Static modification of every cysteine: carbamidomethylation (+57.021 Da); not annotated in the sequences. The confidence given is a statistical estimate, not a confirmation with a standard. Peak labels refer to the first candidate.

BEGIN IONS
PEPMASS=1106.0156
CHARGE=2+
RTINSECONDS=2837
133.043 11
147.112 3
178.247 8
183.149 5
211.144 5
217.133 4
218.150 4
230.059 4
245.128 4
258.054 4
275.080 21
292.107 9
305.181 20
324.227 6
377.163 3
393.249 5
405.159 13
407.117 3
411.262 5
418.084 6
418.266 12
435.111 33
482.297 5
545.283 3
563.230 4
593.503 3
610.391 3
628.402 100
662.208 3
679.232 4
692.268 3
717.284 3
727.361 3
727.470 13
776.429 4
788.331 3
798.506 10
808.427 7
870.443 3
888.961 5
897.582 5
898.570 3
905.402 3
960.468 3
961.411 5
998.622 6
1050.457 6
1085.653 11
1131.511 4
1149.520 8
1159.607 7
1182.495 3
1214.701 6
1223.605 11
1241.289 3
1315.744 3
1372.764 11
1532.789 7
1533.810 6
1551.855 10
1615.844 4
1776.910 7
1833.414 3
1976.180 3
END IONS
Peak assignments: y1 +K at 147.112, y2 +A at 218.150, y3 +S at 305.181, y4 +L at 418.266, y6 +PL at 628.402, y7 +V at 727.470, y8 +A at 798.506, y9 +V at 897.582, y10 +T at 998.622, y11 +S at 1085.653, y12 +E at 1214.701, y13 +T at 1315.744, y14 +G at 1372.764, y15 +C at 1532.789, y17 +PF at 1776.910, y17 2+ at 888.961, b2 +CN at 275.080, b3 +C at 435.111, b5 +PF at 679.232, y6-H2O at 610.391, y18-NH3 2+ at 960.468, b2-NH3 at 258.054, b3-NH3 at 418.084, b5-NH3 at 662.208, a1 at 133.043, a3 at 407.117, int PL-CO at 183.149, int PL at 211.144, int PF-CO at 217.133, int PF at 245.128, int PLL at 324.227, int CPF at 405.159, int PLLS at 411.262, int PLLSA at 482.297, int PFCGT at 563.230, int PFCGTE at 692.268
Best hit: CNCPFCGTESTVAVPLLSAK
Certainty: almost certain, 99%
Runners-up: none
Elemental formula: C93H151N25O31S3
Theoretical neutral mass: 2210.0170 Da
Precursor error: -0.2 ppm
Backbone bonds with an ion: 16 of 19

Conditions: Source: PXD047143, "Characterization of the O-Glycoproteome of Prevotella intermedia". Species sampled: Prevotella intermedia ATCC 25611 = DSM 20706. Recorded for this sample: strain: ATCC 25611. Digest: trypsin. Mass spectrometer used: Orbitrap Fusion Lumos.